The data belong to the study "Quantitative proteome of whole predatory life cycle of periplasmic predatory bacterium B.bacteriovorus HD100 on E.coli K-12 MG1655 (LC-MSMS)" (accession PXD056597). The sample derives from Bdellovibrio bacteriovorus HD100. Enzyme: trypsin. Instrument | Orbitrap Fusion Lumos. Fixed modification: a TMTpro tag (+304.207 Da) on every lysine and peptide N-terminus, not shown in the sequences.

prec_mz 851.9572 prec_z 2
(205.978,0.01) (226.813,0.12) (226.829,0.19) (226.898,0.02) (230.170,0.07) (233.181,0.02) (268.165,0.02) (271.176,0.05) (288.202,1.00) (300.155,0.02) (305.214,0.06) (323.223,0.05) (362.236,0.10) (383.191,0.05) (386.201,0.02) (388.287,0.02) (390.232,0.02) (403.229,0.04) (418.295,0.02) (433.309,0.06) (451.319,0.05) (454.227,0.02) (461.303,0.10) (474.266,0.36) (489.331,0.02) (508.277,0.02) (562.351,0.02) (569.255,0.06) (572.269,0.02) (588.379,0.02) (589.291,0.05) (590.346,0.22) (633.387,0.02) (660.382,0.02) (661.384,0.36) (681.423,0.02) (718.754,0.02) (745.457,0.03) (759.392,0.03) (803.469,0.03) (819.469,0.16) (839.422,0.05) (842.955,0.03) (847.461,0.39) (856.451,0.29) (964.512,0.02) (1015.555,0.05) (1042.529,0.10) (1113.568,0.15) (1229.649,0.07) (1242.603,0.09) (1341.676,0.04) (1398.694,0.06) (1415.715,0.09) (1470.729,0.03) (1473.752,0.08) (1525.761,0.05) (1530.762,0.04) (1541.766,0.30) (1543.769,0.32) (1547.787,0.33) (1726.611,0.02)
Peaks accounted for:
- 288.202: y(2) +LR
- 403.229: y(3) +D
- 474.266: y(4) +A
- 589.291: y(5) +D
- 759.392: y(7) +AV
- 856.451: y(8) +P
- 1042.529: y(9) +W
- 1113.568: y(10) +A
- 1242.603: y(11) +E
- 1341.676: y(12) +V
- 362.236: b(1) +G
- 461.303: b(2) +V
- 590.346: b(3) +E
- 661.384: b(4) +A
- 847.461: b(5) +W
- 1015.555: b(7) +PA
- 1229.649: b(9) +VD
- 1415.715: b(11) +AD
- 271.176: y(2)-NH3
- 386.201: y(3)-NH3
- 572.269: y(5)-NH3
- 839.422: y(8)-NH3
- 433.309: a(2)
- 562.351: a(3)
- 633.387: a(4)
- 819.469: a(5)
- 842.955: p-H2O++
- 268.165: int PAV
- 300.155: int VEA
- 383.191: int PAVD
- 454.227: int PAVDA
- 569.255: int PAVDAD
- 305.214: intact tag
First choice: GVEAWPAVDADLR
Match confidence: almost certain, 99%
Modified residues: only the fixed ones
Precursor mass error: -0.7 ppm
Intensity explained: 67%
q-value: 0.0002
Protein: ABC-type lipoprotein transporter, permease protein (lolC2, Q6MIJ1)
Location: 225-237
Taxon: Bdellovibrio bacteriovorus
Precursor neutral mass: 1701.900 Da
Residues the ladder does not order: L12-R13